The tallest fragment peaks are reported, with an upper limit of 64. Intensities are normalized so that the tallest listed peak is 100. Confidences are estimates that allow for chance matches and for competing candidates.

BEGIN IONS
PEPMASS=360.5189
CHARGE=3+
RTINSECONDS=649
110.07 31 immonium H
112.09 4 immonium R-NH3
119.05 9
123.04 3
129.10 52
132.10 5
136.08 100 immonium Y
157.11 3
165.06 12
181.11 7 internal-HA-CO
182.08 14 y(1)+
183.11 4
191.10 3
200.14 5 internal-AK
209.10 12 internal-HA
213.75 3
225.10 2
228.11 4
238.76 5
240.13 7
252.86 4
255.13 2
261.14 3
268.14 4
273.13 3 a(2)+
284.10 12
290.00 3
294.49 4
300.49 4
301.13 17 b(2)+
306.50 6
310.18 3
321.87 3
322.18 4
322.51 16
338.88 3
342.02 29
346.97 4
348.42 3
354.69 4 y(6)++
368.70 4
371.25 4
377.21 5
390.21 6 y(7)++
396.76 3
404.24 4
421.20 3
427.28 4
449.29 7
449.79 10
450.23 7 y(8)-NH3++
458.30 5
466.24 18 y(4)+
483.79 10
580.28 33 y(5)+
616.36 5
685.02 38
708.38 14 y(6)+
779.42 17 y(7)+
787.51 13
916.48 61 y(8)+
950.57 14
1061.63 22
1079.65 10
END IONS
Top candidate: YHAKNGRAY (almost certain, 99%)
Modified residues: none
Formula: C48H70N16O13
Theoretical neutral mass: 1078.5308 Da
Matched intensity: 48%
Protein match: RUN domain-containing protein 1 (RUNDC1, Q96C34)
Residues: 480-488
Taxon: Homo sapiens
Order taken from the database: G6-A8

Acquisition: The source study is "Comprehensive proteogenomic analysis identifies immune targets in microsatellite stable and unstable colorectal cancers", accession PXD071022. The sample was sourced from Homo sapiens. Sample details: material: primary tumor tissue (colon); clinical group: colorectal adenocarcinoma; extract: HLA class I peptides (W6/32 immunoprecipitation). No protease digestion was performed before the peptides were measured. The experiment used Orbitrap Ascend as its mass spectrometer.